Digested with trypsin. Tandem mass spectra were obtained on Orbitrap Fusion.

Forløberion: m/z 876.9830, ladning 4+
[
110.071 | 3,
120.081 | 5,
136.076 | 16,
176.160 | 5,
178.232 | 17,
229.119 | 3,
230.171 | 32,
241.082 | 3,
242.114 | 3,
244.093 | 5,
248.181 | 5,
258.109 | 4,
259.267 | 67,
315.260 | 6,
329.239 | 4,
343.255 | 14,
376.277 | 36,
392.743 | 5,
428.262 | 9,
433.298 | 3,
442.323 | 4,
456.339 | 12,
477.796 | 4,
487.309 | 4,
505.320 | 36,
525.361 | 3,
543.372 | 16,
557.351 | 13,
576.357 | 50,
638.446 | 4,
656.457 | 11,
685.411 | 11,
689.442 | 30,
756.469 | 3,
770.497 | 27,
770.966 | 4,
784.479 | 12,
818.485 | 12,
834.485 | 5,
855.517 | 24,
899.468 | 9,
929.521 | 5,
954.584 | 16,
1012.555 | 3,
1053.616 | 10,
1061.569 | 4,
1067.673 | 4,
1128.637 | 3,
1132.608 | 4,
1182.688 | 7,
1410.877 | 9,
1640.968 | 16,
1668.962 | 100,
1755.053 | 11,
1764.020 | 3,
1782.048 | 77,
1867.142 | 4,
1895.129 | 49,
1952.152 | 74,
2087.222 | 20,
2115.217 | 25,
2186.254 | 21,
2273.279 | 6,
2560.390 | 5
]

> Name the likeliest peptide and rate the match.
(tmt)-IISINPANK(tmt)EEIIGYASTADQELAEK(tmt)
Confidence: 0.90

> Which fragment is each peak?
{"imm. Y": 136.076, "intact tag": 230.171, "a1": 315.260, "b1": 343.255, "y1": 376.277, "b2": 456.339, "y2-18": 487.309, "y2": 505.320, "b3-18": 525.361, "b3": 543.372, "y3": 576.357, "b4-18": 638.446, "b4": 656.457, "y4": 689.442, "b5": 770.497, "y5": 818.485, "b11^2+": 834.485, "y6-17": 929.521, "y7": 1061.569, "y8": 1132.608}

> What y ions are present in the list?
y1, y2, y3, y4, y5, y7 and y8.

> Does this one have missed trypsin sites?
1 found, after K9.

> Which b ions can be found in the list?
b1, b2, b3, b4, b5 and b11.